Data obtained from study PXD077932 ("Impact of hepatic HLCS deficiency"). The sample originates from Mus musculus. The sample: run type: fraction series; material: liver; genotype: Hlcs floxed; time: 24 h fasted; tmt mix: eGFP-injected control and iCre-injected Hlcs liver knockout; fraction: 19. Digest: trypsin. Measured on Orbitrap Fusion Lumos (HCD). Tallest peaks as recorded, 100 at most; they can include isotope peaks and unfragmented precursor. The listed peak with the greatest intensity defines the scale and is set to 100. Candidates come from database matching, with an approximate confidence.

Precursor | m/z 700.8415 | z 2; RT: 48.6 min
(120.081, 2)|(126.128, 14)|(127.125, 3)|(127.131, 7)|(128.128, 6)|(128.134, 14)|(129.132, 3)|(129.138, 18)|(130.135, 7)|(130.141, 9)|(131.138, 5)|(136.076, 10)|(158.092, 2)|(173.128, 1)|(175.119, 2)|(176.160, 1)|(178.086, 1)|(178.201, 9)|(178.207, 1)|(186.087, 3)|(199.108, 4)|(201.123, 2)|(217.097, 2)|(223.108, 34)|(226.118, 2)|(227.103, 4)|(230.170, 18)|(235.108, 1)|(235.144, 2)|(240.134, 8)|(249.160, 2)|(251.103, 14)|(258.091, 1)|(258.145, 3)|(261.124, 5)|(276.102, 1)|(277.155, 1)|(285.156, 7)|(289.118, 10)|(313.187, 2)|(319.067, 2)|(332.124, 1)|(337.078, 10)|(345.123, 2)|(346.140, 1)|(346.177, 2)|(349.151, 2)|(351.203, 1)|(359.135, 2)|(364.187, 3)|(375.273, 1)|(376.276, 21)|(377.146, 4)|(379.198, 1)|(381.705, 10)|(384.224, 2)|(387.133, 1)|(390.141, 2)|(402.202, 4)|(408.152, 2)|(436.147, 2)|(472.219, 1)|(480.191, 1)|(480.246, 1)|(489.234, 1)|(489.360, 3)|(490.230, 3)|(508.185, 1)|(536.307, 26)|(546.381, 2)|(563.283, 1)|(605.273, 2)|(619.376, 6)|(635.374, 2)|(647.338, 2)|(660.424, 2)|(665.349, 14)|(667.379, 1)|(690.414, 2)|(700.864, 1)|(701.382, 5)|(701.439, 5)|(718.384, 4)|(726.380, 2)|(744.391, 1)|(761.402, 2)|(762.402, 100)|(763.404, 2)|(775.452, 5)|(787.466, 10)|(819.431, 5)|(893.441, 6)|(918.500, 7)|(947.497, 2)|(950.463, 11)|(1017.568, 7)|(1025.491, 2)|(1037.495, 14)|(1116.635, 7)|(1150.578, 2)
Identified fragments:
- y4, 762.402
- a2, 223.108
- y2, 536.307
- y1, 376.276
- reporter ion, 129.138
- whole tag, 230.170
- y3, 665.349
- reporter ion, 126.128
- b2, 251.103
- y7, 1037.495
- reporter ion, 128.134
- y6, 950.463
- immonium Y, 136.076
- reporter ion, 130.141
- internal LSG-H2O, 240.134
- reporter ion, 127.131
- reporter ion, 130.135
- reporter ion, 128.128
- y5, 893.441
- reporter ion, 131.138
- internal PE, 227.103
- internal PE-CO, 199.108
- internal LSG, 258.145
- reporter ion, 129.132
- b5-H2O, 490.230
- b3, 364.187
- reporter ion, 127.125
- internal LS, 201.123
- b3-H2O, 346.177
- y3-H2O, 647.338
- y8, 1150.578
- y4 isotope, 763.404
- internal YL-CO, 249.160
- internal SGM, 276.102
- y4-H2O, 744.391
- internal LS-CO, 173.128
- internal SGM-H2O, 258.091
- internal PEC[Carbamidomethyl], 387.133
- internal YL, 277.155
Candidates, best first:
  SYLSGMPEC[Carbamidomethyl]K[TMT6plex] - almost certain
Calculated mass: 1399.6679 Da; Error: +0.4 ppm; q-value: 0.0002; Taxon: Mus musculus; Neutral mass: 1399.668 Da; Order not shown by the fragments: S1-Y2